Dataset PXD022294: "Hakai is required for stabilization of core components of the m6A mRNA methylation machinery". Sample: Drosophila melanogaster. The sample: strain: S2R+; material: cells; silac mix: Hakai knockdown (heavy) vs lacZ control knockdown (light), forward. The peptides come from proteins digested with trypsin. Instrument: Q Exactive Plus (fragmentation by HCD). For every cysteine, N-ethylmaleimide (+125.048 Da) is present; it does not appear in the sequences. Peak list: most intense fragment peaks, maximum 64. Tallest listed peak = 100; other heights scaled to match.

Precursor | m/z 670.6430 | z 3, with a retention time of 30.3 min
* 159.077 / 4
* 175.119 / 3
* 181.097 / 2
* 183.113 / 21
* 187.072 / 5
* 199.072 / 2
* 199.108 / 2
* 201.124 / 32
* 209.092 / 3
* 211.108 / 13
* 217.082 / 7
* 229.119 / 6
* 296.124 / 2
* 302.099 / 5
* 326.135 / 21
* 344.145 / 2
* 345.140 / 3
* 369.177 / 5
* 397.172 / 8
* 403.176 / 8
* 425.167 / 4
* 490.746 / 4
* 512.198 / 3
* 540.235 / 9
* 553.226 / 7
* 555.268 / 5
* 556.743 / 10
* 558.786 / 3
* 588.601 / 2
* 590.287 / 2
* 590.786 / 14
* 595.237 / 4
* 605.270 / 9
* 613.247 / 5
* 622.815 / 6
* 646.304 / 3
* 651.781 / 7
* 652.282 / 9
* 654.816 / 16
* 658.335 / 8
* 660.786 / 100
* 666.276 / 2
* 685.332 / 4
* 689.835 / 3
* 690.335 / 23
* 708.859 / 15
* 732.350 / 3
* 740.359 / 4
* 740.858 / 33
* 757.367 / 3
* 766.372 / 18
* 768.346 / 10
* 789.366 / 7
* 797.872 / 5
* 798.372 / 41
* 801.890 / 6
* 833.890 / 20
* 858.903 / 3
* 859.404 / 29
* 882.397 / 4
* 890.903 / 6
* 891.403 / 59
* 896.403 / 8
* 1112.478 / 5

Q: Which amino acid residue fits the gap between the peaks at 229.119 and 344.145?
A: The distance between the peaks is 115.026, which fits the residue mass of aspartate (D), 115.027.

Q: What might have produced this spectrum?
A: EVDADTAQAER[Label:13C(6)15N(4)]EPQQM[Oxidation]R[Label:13C(6)15N(4)]
ID confidence: very high, 99%
Alternative assignments: none

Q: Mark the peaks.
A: 891.40 = y15++ | 798.37 = y13++ | 740.86 = y12++ | 201.12 = a2+ | 859.40 = y15-CH4SO++ | 690.34 = y11++ | 326.14 = b3-H2O+ | 833.89 = y14++ | 766.37 = y13-CH4SO++ | 654.82 = y10++ | 708.86 = y12-CH4SO++ | 590.79 = y9++ | 211.11 = b2-H2O+ | 658.34 = y11-CH4SO++ | 397.17 = b4-H2O+ | 789.37 = y13-H2O++ | 217.08 = internal DT | 622.82 = y10-CH4SO++ | 229.12 = b2+ | 801.89 = y14-CH4SO++ | 613.25 = b6-H2O+ | 555.27 = y8++ | 187.07 = internal DA | 302.10 = internal DAD | 882.40 = y15-H2O++ | 685.33 = y5+ | 490.75 = y7++ | 159.08 = internal DA-CO | 512.20 = b5-H2O+ | 646.30 = y10-NH3++ | 732.35 = y12-NH3++ | 558.79 = y9-CH4SO++ | 344.15 = b3+ | 199.07 = internal DT-H2O

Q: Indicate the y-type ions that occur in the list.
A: y5, y7, y8, y9, y10, y11, y12, y13, y14 and y15.

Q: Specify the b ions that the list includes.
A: b2 and b3.

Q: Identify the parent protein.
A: Glucosidase 2 subunit beta (GCS2beta, Q9VJD1), residues 214 to 230.